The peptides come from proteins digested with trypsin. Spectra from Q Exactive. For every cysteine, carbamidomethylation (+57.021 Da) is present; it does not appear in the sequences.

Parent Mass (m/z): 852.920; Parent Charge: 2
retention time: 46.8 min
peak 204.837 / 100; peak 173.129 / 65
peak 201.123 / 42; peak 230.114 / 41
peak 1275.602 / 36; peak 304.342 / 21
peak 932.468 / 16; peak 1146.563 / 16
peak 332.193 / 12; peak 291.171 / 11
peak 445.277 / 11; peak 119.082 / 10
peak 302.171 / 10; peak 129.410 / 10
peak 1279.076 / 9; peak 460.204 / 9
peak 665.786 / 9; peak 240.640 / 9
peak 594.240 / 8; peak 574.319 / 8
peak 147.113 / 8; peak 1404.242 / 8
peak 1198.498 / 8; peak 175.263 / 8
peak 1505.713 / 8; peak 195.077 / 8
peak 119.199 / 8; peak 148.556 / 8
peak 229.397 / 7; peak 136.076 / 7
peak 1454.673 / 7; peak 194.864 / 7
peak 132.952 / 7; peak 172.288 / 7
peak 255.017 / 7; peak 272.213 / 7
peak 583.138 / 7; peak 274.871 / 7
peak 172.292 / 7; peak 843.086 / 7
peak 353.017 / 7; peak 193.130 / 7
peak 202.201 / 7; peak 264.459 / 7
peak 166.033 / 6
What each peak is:
y1+ +K 147.113
y4+ +GGA 332.193
y5+ +L 445.277
y6+ +E 574.319
y9+ +TQE 932.468
y11+ +DV 1146.563
y12+ +E 1275.602
b2+ +TV 201.123
b3+ +T 302.171
a2+ 173.129
Candidate peptides:
1. TVTQEDVTQEELGGAK, 99%
Modified residues: none
Formula: C70H117N19O30
Calculated mass: 1703.8214 Da
Share of listed intensity explained: 35%
Bond coverage: 9 of 15
Neutral mass: 1703.825 Da
Order taken from the database: T1-V2, D6-V7, T8-E10, G13-A15